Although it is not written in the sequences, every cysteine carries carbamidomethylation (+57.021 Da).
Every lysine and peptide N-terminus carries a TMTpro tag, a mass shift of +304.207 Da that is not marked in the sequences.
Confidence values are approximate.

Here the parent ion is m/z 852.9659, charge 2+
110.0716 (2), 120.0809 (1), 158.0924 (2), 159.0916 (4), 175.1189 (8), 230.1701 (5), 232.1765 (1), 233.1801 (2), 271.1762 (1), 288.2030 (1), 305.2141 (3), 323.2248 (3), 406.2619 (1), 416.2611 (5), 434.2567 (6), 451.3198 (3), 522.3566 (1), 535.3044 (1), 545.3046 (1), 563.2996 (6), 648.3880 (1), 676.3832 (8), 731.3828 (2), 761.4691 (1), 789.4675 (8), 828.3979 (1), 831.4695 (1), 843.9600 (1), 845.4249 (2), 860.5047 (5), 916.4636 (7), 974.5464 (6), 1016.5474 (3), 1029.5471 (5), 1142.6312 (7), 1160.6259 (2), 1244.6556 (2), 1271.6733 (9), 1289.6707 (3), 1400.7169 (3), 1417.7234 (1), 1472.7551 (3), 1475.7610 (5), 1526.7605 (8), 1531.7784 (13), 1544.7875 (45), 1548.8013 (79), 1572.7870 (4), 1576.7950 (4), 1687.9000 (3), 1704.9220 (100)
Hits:
* EELIANWEQIR	0.99
Chemical formula: C70[13C]7H122N18[15N]2O23
Monoisotopic mass: 1703.9167 Da
Precursor mass error: +0.3 ppm
Intensity explained: 53%
From protein: Spectrin alpha chain, non-erythrocytic 1 (SPTAN1, A0A9F2WB58)
Position in protein: 349-359
Protein's organism: Python bivittatus
Order taken from the database: none
Peak labels: 158.09 y(1)-NH3, 159.09 imm. W, 175.12 y(1), 271.18 y(2)-NH3, 288.20 y(2), 305.21 tag ion, 406.26 a(1), 416.26 y(3), 434.26 b(1), 535.30 a(2), 545.30 y(4), 563.30 b(2), 648.39 a(3), 676.38 b(3), 731.38 y(5), 761.47 a(4), 789.47 b(4), 828.40 y(6)-NH3, 843.96 prec-H2O 2+, 845.42 y(6), 860.50 b(5), 916.46 y(7), 974.55 b(6), 1029.55 y(8), 1142.63 y(9), 1160.63 b(7), 1271.67 y(10), 1289.67 b(8), 1417.72 b(9), 1704.92 prec

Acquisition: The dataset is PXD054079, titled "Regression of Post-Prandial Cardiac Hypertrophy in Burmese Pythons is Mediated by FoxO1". Sample from Python bivittatus. Conditions of this sample: material: heart ventricle tissue; mixed: pooled feeding timepoints (TMT multiplex). Protein cleavage by trypsin. Tandem mass spectra were obtained on Q Exactive HF-X. Processing: isotope clusters collapsed and converted to charge 1; other peaks left as measured.